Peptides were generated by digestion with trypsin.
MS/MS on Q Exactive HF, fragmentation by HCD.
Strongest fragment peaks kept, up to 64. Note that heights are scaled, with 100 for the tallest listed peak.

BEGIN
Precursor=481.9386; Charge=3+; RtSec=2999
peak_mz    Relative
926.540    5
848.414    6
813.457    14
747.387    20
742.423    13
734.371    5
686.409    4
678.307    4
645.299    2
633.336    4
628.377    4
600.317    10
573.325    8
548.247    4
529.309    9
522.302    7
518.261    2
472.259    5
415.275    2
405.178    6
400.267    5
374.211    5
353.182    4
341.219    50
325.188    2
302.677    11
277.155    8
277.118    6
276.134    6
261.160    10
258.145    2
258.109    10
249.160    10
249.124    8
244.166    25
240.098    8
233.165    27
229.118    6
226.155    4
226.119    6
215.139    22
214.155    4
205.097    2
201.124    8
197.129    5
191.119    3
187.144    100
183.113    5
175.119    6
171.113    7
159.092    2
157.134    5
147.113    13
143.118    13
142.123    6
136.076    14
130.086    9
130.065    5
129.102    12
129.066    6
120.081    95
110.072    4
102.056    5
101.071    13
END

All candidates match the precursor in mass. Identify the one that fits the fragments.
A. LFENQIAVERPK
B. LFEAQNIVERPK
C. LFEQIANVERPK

The answer is C. Matched b and y ions per candidate: 6 for A, 6 for B and 10 for C.

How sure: 99%
Fragment ions:
101.071 → immonium Q
102.056 → immonium E
120.081 → immonium F
129.102 → y1-18
130.086 → y1-17
147.113 → y1
226.155 → y2-18
233.165 → a2
244.166 → y2
261.160 → b2
400.267 → y3
405.178 → internal-FEQ
518.261 → b4
529.309 → y4
628.377 → y5
742.423 → y6
813.457 → y7
926.540 → y8